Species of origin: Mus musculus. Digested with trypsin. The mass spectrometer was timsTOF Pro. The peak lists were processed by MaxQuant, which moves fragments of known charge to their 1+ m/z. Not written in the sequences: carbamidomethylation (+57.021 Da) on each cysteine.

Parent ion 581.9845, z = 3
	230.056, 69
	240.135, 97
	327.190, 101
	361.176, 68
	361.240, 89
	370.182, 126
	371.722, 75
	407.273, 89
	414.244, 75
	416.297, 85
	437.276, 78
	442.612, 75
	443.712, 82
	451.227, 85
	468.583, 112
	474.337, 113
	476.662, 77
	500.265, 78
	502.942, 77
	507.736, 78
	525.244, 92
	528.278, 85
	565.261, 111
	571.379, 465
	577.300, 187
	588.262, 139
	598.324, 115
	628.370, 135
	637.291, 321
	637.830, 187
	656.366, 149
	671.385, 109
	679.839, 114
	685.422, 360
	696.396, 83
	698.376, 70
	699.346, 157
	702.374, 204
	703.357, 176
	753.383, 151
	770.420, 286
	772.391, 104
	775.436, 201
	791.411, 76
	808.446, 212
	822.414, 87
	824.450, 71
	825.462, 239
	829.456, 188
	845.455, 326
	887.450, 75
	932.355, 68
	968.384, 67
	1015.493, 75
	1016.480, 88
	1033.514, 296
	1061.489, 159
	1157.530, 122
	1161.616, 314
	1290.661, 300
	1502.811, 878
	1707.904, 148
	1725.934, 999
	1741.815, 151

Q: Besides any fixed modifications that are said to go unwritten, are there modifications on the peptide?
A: No, there is none to report.

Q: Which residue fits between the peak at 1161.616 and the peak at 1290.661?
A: Delta = 129.045; match: glutamate (E) (residue mass 129.043).

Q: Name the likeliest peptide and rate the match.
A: QIVLEKEETEELKR
Assignment confidence: 0.99

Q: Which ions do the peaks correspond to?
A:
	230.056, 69 ?
	240.135, 97 ?
	327.190, 101 ?
	361.176, 68 ?
	361.240, 89 ?
	370.182, 126 ?
	371.722, 75 ?
	407.273, 89 ?
	414.244, 75 ?
	416.297, 85 y3
	437.276, 78 b4-NH3
	442.612, 75 ?
	443.712, 82 ?
	451.227, 85 ?
	468.583, 112 y11+++
	474.337, 113 ?
	476.662, 77 ?
	500.265, 78 ?
	502.942, 77 ?
	507.736, 78 ?
	525.244, 92 ?
	528.278, 85 ?
	565.261, 111 ?
	571.379, 465 ?
	577.300, 187 ?
	588.262, 139 ?
	598.324, 115 ?
	628.370, 135 ?
	637.291, 321 ?
	637.830, 187 ?
	656.366, 149 y5-H2O
	671.385, 109 ?
	679.839, 114 ?
	685.422, 360 ?
	696.396, 83 ?
	698.376, 70 ?
	699.346, 157 ?
	702.374, 204 y11++
	703.357, 176 ?
	753.383, 151 ?
	770.420, 286 ?
	772.391, 104 ?
	775.436, 201 y6
	791.411, 76 ?
	808.446, 212 y13++
	822.414, 87 ?
	824.450, 71 ?
	825.462, 239 ?
	829.456, 188 ?
	845.455, 326 ?
	887.450, 75 y7-NH3
	932.355, 68 ?
	968.384, 67 ?
	1015.493, 75 y8-H2O
	1016.480, 88 y8-NH3
	1033.514, 296 y8
	1061.489, 159 ?
	1157.530, 122 ?
	1161.616, 314 y9
	1290.661, 300 y10
	1502.811, 878 y12
	1707.904, 148 ?
	1725.934, 999 ?
	1741.815, 151 ?